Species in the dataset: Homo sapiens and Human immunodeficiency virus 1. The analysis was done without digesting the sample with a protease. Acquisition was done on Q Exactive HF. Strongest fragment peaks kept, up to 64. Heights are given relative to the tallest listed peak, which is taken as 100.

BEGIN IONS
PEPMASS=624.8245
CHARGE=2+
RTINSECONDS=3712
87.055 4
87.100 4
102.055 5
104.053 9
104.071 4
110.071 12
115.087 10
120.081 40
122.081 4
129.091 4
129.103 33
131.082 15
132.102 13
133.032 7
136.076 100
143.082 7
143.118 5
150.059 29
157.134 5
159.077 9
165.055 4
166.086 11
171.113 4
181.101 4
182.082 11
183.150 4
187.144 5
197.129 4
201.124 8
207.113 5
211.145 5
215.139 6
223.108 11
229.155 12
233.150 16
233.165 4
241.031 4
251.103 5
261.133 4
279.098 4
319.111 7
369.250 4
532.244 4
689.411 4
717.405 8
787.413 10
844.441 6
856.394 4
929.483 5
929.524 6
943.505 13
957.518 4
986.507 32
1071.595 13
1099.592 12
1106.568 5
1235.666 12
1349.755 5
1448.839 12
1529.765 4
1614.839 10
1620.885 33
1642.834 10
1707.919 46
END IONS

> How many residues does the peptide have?
12 residues long.

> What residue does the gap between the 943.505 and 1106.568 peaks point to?
The gap comes to 163.063. The residue that fits is tyrosine (Y), residue mass 163.063.

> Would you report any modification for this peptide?
The answer is no.

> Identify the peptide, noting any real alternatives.
AAYGVRVPDGIM
Match confidence: 0.99

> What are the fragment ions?
immonium M	104.053
a2	115.087
immonium Y	136.076
b2	143.082
y1	150.059
y5	532.244
a7	689.411
b7	717.405
y7	787.413
b9	929.483
y9	943.505
b10	986.507
a11	1071.595
b11	1099.592
y10	1106.568

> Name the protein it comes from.
Hormone-sensitive lipase (LIPE, Q05469, Homo sapiens), residues 739 to 750.

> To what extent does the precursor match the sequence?
With a calculated m/z of 624.8239, the error comes to +1.0 ppm.

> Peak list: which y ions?
y1, y5, y7, y9 and y10.

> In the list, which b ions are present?
b2, b7, b9, b10 and b11.